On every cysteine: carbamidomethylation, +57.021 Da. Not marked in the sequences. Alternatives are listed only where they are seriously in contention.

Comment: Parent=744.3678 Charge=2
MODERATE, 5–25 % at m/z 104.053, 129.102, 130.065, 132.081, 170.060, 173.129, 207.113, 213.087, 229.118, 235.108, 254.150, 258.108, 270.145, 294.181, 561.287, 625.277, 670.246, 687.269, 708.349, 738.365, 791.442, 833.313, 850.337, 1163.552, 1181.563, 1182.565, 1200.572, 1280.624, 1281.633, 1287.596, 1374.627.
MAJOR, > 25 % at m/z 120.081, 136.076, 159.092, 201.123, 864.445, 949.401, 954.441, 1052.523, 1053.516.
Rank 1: ISSFVSEISDEFK
Reliability: 99%
PTMs: none | Molecular formula: C67H102N14O24 | Theoretical neutral mass: 1486.7191 Da | Mass error: +1.3 ppm | Bond coverage: 8 of 12 | Protein's organism: Homo sapiens | Stretches of unproven order: S6-E7, S9-E11, F12-K13
Interpreted peaks: 954.441 -> y8, 1053.516 -> y9, 120.081 -> immonium F, 201.123 -> b2, 738.365 -> y6, 294.181 -> y2, 1374.627 -> y12, 129.102 -> y1-H2O, 1182.565 -> y10-H2O, 1287.596 -> y11, 625.277 -> y5, 270.145 -> b3-H2O, 1200.572 -> y10, 173.129 -> a2

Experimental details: The material is from Homo sapiens. Sample conditions: run type: fraction series; strain: Hep3B; material: cells; health: hepatocellular carcinoma; method: Q Exactive, data-dependent LC-MS/MS; fraction: fraction 7. Method used for fragmentation: HCD.